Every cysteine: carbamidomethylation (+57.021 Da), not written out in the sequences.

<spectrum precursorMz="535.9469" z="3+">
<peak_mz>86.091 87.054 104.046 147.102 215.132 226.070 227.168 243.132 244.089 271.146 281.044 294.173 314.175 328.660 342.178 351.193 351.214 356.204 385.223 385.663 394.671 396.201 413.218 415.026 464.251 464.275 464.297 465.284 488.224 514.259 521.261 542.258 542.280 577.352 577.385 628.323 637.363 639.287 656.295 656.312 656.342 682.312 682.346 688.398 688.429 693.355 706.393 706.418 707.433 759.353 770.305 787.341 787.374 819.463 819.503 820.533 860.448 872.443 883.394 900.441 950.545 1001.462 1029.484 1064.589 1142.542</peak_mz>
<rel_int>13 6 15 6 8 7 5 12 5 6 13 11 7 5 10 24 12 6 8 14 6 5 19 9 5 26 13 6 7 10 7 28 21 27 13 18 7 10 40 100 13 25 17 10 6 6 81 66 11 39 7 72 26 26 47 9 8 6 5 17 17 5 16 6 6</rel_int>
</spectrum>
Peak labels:
656.312  b6
787.341  b7
706.418  y6
819.503  y7
759.353  a7
542.258  b5
413.218  b4
628.323  b11++
900.441  b8
950.545  y8
1029.484  b9
385.663  b7-NH3++
243.132  LE internal
688.398  y6-H2O
639.287  b6-NH3
87.054  imm(N)
271.146  b2
872.443  a8
1064.589  y9
1142.542  b10
328.660  b6++
883.394  b8-NH3
396.201  b4-NH3
Match: RNAAENMLEILGFK
Probability: 0.99
Modified residues: none; Formula: C70H116N20O21S; Monoisotopic mass: 1604.8345 Da; Precursor error: -9.7 ppm; Intensity explained: 48%; From protein: Double-stranded RNA-binding protein Staufen homolog 1 (STAU1, O95793); Organism: Homo sapiens; Measured neutral mass: 1604.819 Da

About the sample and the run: The sample was prepared from Homo sapiens. Sample details: strain: 201B7 induced pluripotent stem cell line (passage 32); material: cell lysate tryptic digest. Digest: trypsin. These spectra were measured on TripleTOF 5600.